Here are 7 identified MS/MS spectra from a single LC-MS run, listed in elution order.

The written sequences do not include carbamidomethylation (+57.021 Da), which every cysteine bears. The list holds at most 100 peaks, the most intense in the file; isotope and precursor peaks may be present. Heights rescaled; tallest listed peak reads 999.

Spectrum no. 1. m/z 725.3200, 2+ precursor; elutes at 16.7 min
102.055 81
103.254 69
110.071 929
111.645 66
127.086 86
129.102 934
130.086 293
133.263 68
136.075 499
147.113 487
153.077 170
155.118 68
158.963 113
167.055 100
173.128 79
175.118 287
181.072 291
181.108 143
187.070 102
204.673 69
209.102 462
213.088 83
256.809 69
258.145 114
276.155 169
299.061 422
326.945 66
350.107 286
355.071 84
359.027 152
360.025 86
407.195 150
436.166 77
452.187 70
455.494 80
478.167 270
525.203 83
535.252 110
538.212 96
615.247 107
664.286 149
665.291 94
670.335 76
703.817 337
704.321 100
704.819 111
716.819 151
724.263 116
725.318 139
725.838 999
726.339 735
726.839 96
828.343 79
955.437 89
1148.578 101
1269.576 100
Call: (+43.01)-HADQYKEQMEK 90%
Theoretical neutral mass: 1448.6354 Da; Share of listed intensity explained: 41%; Species: Homo sapiens; Precursor neutral mass: 1448.625 Da
Explained peaks:
| m/z | ion |
|---|---|
| 102.055 | imm E |
| 110.071 | imm H |
| 129.102 | y1-18 |
| 130.086 | y1-17 |
| 136.075 | imm Y |
| 147.113 | y1 |
| 153.077 | a1 |
| 181.072 | b1 |
| 187.070 | int(AD) |
| 258.145 | y2-18 |
| 276.155 | y2 |
| 407.195 | y3 |
| 478.167 | b4-17 |
| 535.252 | y4 |
| 1269.576 | y10 |

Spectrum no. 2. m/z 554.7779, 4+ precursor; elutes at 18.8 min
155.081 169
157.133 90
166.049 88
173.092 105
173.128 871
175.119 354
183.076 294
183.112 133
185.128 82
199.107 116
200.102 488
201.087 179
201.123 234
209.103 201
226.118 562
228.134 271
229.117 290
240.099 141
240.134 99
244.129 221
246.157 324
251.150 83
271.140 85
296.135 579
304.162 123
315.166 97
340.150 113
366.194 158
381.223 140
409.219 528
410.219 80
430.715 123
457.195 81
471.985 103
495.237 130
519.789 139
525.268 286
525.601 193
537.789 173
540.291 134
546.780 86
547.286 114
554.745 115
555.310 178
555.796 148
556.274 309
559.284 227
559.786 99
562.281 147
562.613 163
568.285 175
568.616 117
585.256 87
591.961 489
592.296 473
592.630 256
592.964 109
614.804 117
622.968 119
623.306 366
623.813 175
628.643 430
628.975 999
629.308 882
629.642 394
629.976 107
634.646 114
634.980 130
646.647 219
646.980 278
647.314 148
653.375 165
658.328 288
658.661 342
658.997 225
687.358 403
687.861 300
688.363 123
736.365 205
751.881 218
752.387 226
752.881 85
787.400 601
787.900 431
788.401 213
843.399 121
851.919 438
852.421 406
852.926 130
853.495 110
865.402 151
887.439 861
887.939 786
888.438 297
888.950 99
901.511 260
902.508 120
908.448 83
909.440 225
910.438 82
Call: (+43.01)-SLAQAEAEKQKEEAEREAR 99%
Theoretical neutral mass: 2215.0829 Da; Share of listed intensity explained: 48%; Species: Homo sapiens; Precursor neutral mass: 2215.082 Da
Explained peaks:
| m/z | ion |
|---|---|
| 175.119 | y1 |
| 226.118 | b2-18 |
| 244.129 | b2 |
| 246.157 | y2 |
| 271.140 | int(AQA) |
| 315.166 | b3 |
| 366.194 | y6^2 |
| 430.715 | y7^2 |
| 495.237 | y8^2 |
| 525.268 | y13^3 |
| 525.601 | y13^3 M+1 |
| 559.284 | y9^2 |
| 559.786 | y9^2 M+1 |
| 568.285 | y14^3 |
| 568.616 | y14^3 M+1 |
| 591.961 | y15^3 |
| 592.296 | y15^3 M+1 |
| 592.630 | y15^3 M+2 |
| 592.964 | y15^3 M+3 |
| 614.804 | y10-17^2 |
| 623.306 | y10^2 |
| 623.813 | y10^2 M+1 |
| 634.646 | y16^3 |
| 634.980 | y16^3 M+1 |
| 658.328 | y17^3 |
| 658.661 | y17^3 M+1 |
| 658.997 | y17^3 M+2 |
| 687.358 | y11^2 |
| 687.861 | y11^2 M+1 |
| 688.363 | y11^2 M+2 |
| 751.881 | y12^2 |
| 752.387 | y12^2 M+1 |
| 787.400 | y13^2 |
| 787.900 | y13^2 M+1 |
| 788.401 | y13^2 M+2 |
| 851.919 | y14^2 |
| 852.421 | y14^2 M+1 |
| 852.926 | y14^2 M+2 |
| 887.439 | y15^2 |
| 887.939 | y15^2 M+1 |
| 888.438 | y15^2 M+2 |

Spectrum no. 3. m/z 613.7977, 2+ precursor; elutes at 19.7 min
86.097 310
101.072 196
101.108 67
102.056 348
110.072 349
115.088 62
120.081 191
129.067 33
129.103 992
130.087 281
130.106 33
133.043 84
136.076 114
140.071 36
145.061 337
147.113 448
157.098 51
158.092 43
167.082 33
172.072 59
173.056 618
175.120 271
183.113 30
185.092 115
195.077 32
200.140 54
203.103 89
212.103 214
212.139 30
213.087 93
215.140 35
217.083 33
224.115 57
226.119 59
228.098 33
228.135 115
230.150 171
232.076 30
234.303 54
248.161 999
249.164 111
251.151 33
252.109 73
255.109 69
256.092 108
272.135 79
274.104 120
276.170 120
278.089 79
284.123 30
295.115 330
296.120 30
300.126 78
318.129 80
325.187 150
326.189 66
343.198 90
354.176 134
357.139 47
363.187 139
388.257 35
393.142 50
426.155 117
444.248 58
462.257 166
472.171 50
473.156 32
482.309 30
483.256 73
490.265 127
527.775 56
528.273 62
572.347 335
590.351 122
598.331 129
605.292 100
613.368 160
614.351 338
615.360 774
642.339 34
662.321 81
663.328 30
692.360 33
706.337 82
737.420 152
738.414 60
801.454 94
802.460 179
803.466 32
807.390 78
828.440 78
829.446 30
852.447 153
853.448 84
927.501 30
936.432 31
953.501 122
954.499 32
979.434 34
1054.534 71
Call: (+43.01)-ETTDFKVDTK 99%
Theoretical neutral mass: 1225.5826 Da; Share of listed intensity explained: 54%; Species: Homo sapiens; Precursor neutral mass: 1225.581 Da
Explained peaks:
| m/z | ion |
|---|---|
| 101.108 | imm K |
| 102.056 | imm E |
| 120.081 | imm F |
| 129.103 | y1-18 |
| 130.087 | y1-17 |
| 130.106 | y1-18 M+1 |
| 145.061 | a1 |
| 147.113 | y1 |
| 173.056 | b1 |
| 185.092 | int(TT-18) |
| 203.103 | int(TT) |
| 217.083 | int(TD) |
| 230.150 | y2-18 |
| 248.161 | y2 |
| 249.164 | y2 M+1 |
| 256.092 | b2-18 |
| 274.104 | b2 |
| 276.170 | int(FK) |
| 318.129 | int(TTD) |
| 343.198 | int(KVD) |
| 357.139 | b3-18 |
| 363.187 | y3 |
| 444.248 | y4-18 |
| 462.257 | y4 |
| 472.171 | b4-18 |
| 490.265 | int(DFKV) |
| 527.775 | y9^2 |
| 528.273 | y9^2 M+1 |
| 572.347 | y5-18 |
| 590.351 | y5 |
| 605.292 | precursor-17^2 |
| 737.420 | y6 |
| 852.447 | y7 |
| 853.448 | y7 M+1 |
| 953.501 | y8 |
| 954.499 | y8 M+1 |
| 979.434 | b8 |
| 1054.534 | y9 |

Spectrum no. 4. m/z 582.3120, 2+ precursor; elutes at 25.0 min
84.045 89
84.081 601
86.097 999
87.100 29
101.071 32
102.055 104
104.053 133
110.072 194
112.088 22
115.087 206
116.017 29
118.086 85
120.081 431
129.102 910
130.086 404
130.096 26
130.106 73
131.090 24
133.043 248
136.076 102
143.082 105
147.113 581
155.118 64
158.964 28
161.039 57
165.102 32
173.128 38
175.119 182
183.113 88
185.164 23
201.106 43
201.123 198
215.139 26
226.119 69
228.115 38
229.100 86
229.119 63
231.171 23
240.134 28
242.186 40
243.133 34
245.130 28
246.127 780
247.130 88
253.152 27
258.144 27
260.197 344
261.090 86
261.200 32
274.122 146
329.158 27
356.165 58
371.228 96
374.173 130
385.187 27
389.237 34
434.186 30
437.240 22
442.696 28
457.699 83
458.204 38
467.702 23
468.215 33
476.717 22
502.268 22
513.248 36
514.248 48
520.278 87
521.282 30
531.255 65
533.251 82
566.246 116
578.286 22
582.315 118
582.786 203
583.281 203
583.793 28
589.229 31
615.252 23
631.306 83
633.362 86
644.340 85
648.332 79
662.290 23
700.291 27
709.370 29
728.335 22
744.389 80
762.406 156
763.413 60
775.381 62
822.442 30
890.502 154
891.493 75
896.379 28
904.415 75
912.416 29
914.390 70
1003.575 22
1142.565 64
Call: CLKELMELK 99%
Theoretical neutral mass: 1162.6090 Da; Share of listed intensity explained: 64%; Species: Homo sapiens; Precursor neutral mass: 1162.609 Da
Explained peaks:
| m/z | ion |
|---|---|
| 84.045 | imm E-18 |
| 84.081 | imm K-17 |
| 86.097 | imm L/I |
| 87.100 | imm L/I M+1 |
| 102.055 | imm E |
| 104.053 | imm M |
| 129.102 | y1-18 |
| 130.086 | y1-17 |
| 130.106 | y1-18 M+1 |
| 131.090 | y1-17 M+1 |
| 133.043 | a1 |
| 147.113 | y1 |
| 215.139 | int(EL-28) |
| 240.134 | int(KE-18) |
| 242.186 | y2-18 |
| 243.133 | int(EL) |
| 245.130 | int(LM) |
| 246.127 | a2 |
| 247.130 | a2 M+1 |
| 258.144 | int(KE) |
| 260.197 | y2 |
| 261.090 | int(ME) |
| 261.200 | y2 M+1 |
| 274.122 | b2 |
| 356.165 | int(ELM-18) |
| 371.228 | y3-18 |
| 374.173 | int(ELM) |
| 385.187 | b3-17 |
| 389.237 | y3 |
| 437.240 | y7-17^2 |
| 502.268 | y4-18 |
| 513.248 | b4-18 |
| 520.278 | y4 |
| 521.282 | y4 M+1 |
| 531.255 | b4 |
| 633.362 | y5 |
| 644.340 | b5 |
| 744.389 | y6-18 |
| 762.406 | y6 |
| 763.413 | y6 M+1 |
| 775.381 | b6 |
| 890.502 | y7 |
| 904.415 | b7 |
| 1003.575 | y8 |

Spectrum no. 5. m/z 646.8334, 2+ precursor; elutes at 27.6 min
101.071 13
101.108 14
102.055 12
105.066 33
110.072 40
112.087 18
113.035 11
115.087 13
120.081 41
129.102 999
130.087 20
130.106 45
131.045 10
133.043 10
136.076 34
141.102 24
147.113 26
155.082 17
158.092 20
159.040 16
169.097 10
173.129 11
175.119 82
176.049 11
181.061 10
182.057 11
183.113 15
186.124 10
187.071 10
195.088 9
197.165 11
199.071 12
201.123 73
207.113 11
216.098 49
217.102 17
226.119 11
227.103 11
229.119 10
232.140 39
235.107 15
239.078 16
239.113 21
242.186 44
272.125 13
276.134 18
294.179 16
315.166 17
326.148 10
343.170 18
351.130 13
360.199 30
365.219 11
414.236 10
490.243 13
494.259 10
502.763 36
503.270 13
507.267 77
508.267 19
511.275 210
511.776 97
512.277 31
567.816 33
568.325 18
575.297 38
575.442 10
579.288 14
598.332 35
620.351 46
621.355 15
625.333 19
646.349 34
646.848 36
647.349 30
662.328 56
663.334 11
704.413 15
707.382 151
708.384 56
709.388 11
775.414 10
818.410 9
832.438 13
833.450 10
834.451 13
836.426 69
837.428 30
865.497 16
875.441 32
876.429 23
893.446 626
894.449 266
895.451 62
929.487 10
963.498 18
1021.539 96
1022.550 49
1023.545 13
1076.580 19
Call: (+43.01)-DIKGESLFQGR 99%
Theoretical neutral mass: 1291.6521 Da; Share of listed intensity explained: 56%; Species: Homo sapiens; Precursor neutral mass: 1291.652 Da
Explained peaks:
| m/z | ion |
|---|---|
| 101.071 | imm Q |
| 101.108 | imm K |
| 102.055 | imm E |
| 112.087 | imm R-17 |
| 120.081 | imm F |
| 131.045 | a1 |
| 158.092 | y1-17 |
| 159.040 | b1 |
| 173.129 | int(SL-28) |
| 175.119 | y1 |
| 183.113 | int(SL-18) |
| 186.124 | int(KG) |
| 187.071 | int(GE) |
| 201.123 | int(SL) |
| 232.140 | y2 |
| 242.186 | int(IK) |
| 272.125 | b2 |
| 276.134 | int(FQ) |
| 315.166 | int(KGE) |
| 343.170 | y3-17 |
| 360.199 | y3 |
| 490.243 | y4-17 |
| 502.763 | y9-17^2 |
| 507.267 | y4 |
| 508.267 | y4 M+1 |
| 511.275 | y9^2 |
| 511.776 | y9^2 M+1 |
| 512.277 | y9^2 M+2 |
| 567.816 | y10^2 |
| 620.351 | y5 |
| 621.355 | y5 M+1 |
| 707.382 | y6 |
| 708.384 | y6 M+1 |
| 709.388 | y6 M+2 |
| 818.410 | y7-18 |
| 836.426 | y7 |
| 837.428 | y7 M+1 |
| 875.441 | y8-18 |
| 893.446 | y8 |
| 894.449 | y8 M+1 |
| 895.451 | y8 M+2 |
| 1021.539 | y9 |
| 1022.550 | y9 M+1 |
| 1023.545 | y9 M+2 |

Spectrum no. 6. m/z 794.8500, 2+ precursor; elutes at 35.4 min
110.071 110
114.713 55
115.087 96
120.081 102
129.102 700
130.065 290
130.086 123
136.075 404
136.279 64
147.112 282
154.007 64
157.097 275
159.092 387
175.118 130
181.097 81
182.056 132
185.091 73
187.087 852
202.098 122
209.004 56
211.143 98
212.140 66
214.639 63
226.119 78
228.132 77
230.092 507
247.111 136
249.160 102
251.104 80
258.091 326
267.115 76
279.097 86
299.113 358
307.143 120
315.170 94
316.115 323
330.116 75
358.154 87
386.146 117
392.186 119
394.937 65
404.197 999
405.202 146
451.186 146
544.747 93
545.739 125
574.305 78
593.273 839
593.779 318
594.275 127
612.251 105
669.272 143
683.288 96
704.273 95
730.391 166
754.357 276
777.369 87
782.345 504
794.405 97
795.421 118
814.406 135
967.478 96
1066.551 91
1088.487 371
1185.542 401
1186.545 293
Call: (+43.01)-WSSPPQCEGLPCK 99%
Theoretical neutral mass: 1587.6810 Da; Share of listed intensity explained: 48%; Species: Homo sapiens; Precursor neutral mass: 1587.685 Da
Explained peaks:
| m/z | ion |
|---|---|
| 129.102 | y1-18 |
| 130.086 | y1-17 |
| 147.112 | y1 |
| 159.092 | imm W |
| 202.098 | a1 |
| 230.092 | b1 |
| 299.113 | b2-18 |
| 307.143 | y2 |
| 386.146 | b3-18 |
| 404.197 | y3 |
| 405.202 | y3 M+1 |
| 544.747 | y9^2 |
| 574.305 | y5 |
| 593.273 | y10^2 |
| 593.779 | y10^2 M+1 |
| 594.275 | y10^2 M+2 |
| 1088.487 | y9 |
| 1185.542 | y10 |
| 1186.545 | y10 M+1 |

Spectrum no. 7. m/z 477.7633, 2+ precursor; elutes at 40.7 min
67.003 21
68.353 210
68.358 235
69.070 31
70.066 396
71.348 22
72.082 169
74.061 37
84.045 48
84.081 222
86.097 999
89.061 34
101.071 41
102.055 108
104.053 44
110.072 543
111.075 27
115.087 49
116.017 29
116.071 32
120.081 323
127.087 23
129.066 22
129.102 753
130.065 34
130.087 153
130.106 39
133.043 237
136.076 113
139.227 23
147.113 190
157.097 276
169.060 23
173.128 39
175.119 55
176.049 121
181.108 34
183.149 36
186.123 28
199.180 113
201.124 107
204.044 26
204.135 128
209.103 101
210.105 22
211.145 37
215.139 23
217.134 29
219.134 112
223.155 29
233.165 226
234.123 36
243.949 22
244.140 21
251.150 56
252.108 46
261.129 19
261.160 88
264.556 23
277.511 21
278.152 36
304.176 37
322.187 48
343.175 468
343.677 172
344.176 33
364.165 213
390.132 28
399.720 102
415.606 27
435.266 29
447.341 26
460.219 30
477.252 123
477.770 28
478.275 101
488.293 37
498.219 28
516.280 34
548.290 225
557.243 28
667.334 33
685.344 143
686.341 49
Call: (+43.01)-ILHALCGK 99%
Theoretical neutral mass: 953.5117 Da; Share of listed intensity explained: 57%; Species: Homo sapiens; Precursor neutral mass: 953.512 Da
Explained peaks:
| m/z | ion |
|---|---|
| 84.081 | imm K-17 |
| 86.097 | imm L/I |
| 110.072 | imm H |
| 111.075 | imm H M+1 |
| 129.102 | a1 |
| 130.087 | y1-17 |
| 130.106 | a1 M+1 |
| 133.043 | imm C(cam) |
| 147.113 | y1 |
| 157.097 | b1 |
| 181.108 | int(HA-28) |
| 186.123 | y2-18 |
| 204.135 | y2 |
| 209.103 | int(HA) |
| 210.105 | int(HA) M+1 |
| 223.155 | int(LH-28) |
| 251.150 | int(LH) |
| 322.187 | int(LHA) |
| 343.175 | y6^2 |
| 343.677 | y6^2 M+1 |
| 344.176 | y6^2 M+2 |
| 364.165 | y3 |
| 399.720 | y7^2 |
| 460.219 | y4-17 |
| 548.290 | y5 |
| 685.344 | y6 |

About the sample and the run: The biological source of the sample is Homo sapiens. Sample details: material: lung tissue; clinical group: lung squamous cell carcinoma tumor; method: label-free LC-MS/MS, Q Exactive, basic reversed-phase fractionation; fraction: bRPLC fraction 10. Digestion protease: trypsin. Precursor fragmentation: HCD.